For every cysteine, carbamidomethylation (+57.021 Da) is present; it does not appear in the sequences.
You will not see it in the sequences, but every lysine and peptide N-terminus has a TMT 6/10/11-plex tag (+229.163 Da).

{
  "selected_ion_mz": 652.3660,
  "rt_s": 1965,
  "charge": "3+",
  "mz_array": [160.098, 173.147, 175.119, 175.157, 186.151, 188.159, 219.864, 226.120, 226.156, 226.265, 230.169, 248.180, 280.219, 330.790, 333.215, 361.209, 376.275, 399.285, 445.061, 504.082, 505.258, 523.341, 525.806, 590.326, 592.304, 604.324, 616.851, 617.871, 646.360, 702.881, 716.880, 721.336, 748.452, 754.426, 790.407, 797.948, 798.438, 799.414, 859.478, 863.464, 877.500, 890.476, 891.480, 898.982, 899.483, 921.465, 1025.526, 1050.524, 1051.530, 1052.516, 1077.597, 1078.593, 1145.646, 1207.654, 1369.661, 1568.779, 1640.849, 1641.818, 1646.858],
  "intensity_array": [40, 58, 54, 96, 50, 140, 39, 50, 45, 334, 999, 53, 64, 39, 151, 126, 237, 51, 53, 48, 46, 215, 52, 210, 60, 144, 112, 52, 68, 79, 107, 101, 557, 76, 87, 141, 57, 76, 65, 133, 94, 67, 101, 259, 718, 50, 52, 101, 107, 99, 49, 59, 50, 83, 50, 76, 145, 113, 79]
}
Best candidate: MSGSEKEPQFK
Est. probability: 0.99
PTMs: only the fixed ones
Molecular formula: C78[13C]12H146N17[15N]3O25S
Monoisotopic mass: 1954.0802 Da
Mass error: -2.1 ppm
Share of listed intensity explained: 46%
Cleavages seen: 9 of 10
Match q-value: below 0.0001
From protein: Vacuolar fusion protein CCZ1 homolog (CCZ1, P86791)
Organism: Homo sapiens
Observed mass: 1954.076 Da
Residues whose order the peaks leave open: P8-Q9
Fragment matches: 230.17 cleaved tag, 333.22 a1, 361.21 b1, 376.28 y1, 505.26 b3, 523.34 y2, 592.30 b4, 604.32 b7++, 617.87 y6++, 646.36 parent-H2O+++, 716.88 b9++, 721.34 b5, 748.45 y4, 754.43 y9++, 790.41 b10++, 797.95 y10++, 859.48 y5-H2O, 877.50 y5, 1078.59 b6, 1207.65 b7

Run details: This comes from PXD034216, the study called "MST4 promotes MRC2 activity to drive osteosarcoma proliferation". The sample under study is from Homo sapiens. Sample details: strain: SaOS-2; material: osteosarcoma cells; tmt mix: MST4 overexpression and empty vector control, three replicates each. Proteolytic enzyme: trypsin. MS instrument: Orbitrap Fusion | fragmentation: HCD.